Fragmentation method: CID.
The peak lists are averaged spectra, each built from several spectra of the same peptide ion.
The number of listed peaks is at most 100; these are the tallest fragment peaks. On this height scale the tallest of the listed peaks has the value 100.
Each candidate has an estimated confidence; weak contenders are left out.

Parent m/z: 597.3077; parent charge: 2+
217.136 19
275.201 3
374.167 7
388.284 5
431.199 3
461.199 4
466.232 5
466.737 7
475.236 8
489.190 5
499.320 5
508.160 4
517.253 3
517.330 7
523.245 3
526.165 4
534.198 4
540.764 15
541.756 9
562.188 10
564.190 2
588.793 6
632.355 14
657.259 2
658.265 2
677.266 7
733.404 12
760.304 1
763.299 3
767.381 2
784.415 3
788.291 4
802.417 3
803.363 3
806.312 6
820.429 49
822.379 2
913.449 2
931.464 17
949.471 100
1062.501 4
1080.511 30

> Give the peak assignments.
275.201: y(2) +KK, 388.284: y(3) +I, 517.330: y(4) +E, 632.355: y(5) +D, 733.404: y(6) +T, 820.429: y(7) +S, 949.471: y(8) +E, 475.236: y(8)++, 1080.511: y(9) +M, 540.764: y(9)++, 374.167: b(3) +LME, 461.199: b(4) +S, 677.266: b(6) +TD, 806.312: b(7) +E, 499.320: y(4)-H2O, 802.417: y(7)-H2O, 931.464: y(8)-H2O, 466.232: y(8)-H2O++, 466.737: y(8)-NH3++, 1062.501: y(9)-H2O, 788.291: b(7)-H2O, 217.136: a(2), 588.793: p-NH3++

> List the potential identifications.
{"LMESTDEIKK": "99%"}

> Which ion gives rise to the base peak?
The identity of the m/z 949.471 peak is y(8): the last 8 residues (ESTDEIKK), charge 1+.

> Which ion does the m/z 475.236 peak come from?
The signal at m/z 475.236 is annotated y(8)++: the last 8 residues (ESTDEIKK), charge 2+.

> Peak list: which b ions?
b3, b4, b6 and b7.

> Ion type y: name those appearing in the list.
y2, y3, y4, y5, y6, y7, y8 and y9.